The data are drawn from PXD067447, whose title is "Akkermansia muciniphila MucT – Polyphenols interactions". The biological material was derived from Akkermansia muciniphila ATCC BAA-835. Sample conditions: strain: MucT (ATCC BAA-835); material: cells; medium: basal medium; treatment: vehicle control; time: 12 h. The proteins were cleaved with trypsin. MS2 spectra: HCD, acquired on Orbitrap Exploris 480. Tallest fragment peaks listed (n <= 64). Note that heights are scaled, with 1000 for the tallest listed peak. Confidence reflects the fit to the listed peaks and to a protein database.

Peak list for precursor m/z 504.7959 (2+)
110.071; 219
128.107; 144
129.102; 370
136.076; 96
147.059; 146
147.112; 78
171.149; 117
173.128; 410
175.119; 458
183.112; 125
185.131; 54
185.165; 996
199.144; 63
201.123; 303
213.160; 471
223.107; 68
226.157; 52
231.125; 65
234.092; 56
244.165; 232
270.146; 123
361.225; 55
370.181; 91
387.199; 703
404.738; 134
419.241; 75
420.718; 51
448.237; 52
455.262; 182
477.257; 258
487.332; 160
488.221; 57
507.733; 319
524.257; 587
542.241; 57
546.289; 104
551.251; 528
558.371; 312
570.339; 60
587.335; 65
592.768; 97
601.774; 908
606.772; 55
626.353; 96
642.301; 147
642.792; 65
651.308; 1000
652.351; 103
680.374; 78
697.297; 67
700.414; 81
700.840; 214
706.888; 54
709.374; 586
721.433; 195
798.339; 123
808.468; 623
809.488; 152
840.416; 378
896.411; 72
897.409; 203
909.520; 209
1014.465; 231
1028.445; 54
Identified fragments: 129.10 -> y1-H2O, 136.08 -> imm Y, 147.11 -> y1, 173.13 -> a2, 183.11 -> b2-H2O, 201.12 -> b2, 270.15 -> b3-H2O, 361.23 -> y6++, 404.74 -> y7++, 455.26 -> y8++, 487.33 -> y4, 558.37 -> y5, 721.43 -> y6, 808.47 -> y7, 909.52 -> y8
ID: VTSYAALRK
P(correct): 99%
Mods: none | Elemental formula: C45H77N13O13 | Precursor error: +0.9 ppm | Explained intensity: 24% | Bonds covered: 6 of 8 | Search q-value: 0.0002 | Taxon: Akkermansia muciniphila | Observed mass: 1007.577 Da | Stretches of unproven order: A6-R8